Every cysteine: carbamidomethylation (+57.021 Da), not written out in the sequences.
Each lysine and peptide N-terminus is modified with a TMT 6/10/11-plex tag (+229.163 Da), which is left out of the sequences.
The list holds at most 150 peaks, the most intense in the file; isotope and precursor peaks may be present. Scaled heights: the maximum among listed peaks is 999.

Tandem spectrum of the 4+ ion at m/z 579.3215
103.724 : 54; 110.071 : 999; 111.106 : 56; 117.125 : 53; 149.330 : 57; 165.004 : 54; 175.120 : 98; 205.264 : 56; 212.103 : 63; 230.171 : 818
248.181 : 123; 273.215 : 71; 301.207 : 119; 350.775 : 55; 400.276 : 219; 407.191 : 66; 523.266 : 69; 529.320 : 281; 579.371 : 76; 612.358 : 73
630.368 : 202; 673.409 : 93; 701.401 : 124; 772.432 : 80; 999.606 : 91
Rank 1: AVETAAAHGSKPNVYANR
Conf.: 90%
Close rivals: nothing close
Modified residues: only the fixed ones; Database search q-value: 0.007; Observed mass: 2313.257 Da
Fragment annotation: 175.120 y1, 523.266 y4, 301.207 b1, 400.276 b2, 529.320 b3, 630.368 b4, 701.401 b5, 772.432 b6, 612.358 b4-H2O, 273.215 a1, 673.409 a5, 212.103 internal-PN, 110.071 imm(H), 230.171 cleaved tag

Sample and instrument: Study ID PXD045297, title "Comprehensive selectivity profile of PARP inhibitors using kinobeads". Source organism: Homo sapiens. Recorded for this sample: material: lysate mix of HEK293, K-562, HepG2 cells and placenta; method: kinobeads pull-down, TMT labelled. The peptides result from digestion with trypsin.